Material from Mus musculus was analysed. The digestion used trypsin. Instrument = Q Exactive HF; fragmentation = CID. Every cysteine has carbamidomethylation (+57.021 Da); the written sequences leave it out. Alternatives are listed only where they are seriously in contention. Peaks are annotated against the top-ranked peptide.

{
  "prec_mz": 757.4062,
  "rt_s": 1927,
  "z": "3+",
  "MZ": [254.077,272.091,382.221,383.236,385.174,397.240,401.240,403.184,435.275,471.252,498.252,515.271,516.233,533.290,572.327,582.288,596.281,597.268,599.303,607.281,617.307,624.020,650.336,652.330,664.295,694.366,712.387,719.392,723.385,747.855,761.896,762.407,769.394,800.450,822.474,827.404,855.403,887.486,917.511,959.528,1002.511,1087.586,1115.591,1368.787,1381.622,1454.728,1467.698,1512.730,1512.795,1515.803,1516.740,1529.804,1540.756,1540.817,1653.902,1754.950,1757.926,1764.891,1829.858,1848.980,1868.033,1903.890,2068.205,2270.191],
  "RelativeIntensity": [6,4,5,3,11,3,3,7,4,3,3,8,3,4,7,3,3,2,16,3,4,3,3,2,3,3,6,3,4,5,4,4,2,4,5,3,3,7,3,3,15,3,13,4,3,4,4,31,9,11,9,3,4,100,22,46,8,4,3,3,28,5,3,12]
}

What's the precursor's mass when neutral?
Mass (neutral) 2269.197 Da, computed as (m/z − 1.00728) × 3.

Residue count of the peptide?
Its length is 19 residues.

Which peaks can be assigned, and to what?
435.275 -> y3 +LFR; 572.327 -> y4 +H; 822.474 -> y6 +HL; 959.528 -> y7 +H; 1087.586 -> y8 +Q; 1540.817 -> y12; 1653.902 -> y13 +I; 1754.950 -> y14 +T; 1868.033 -> y15 +L; 403.184 -> b4; 762.407 -> y12-NH3++; 272.091 -> b3-H2O; 385.174 -> b4-H2O; 498.252 -> b5-H2O; 599.303 -> b6-H2O; 712.387 -> b7-H2O; 401.240 -> int(SSLL); 582.288 -> int(PNIEQ)

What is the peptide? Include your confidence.
DSSLLTIPNIEQHHLHLFR, 0.99

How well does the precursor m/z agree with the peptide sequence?
Compared with the calculated m/z (757.4062), the error amounts to 0.0 ppm.

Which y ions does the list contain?
y3, y4, y6, y7, y8, y12, y13, y14 and y15.

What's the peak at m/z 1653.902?
m/z 1653.902 is assigned as y13, that is, the last 13 residues (IPNIEQHHLHLFR), charge 1+.

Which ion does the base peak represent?
The peak at m/z 1540.817 is the ion y12, which here means the last 12 residues (PNIEQHHLHLFR), charge 1+.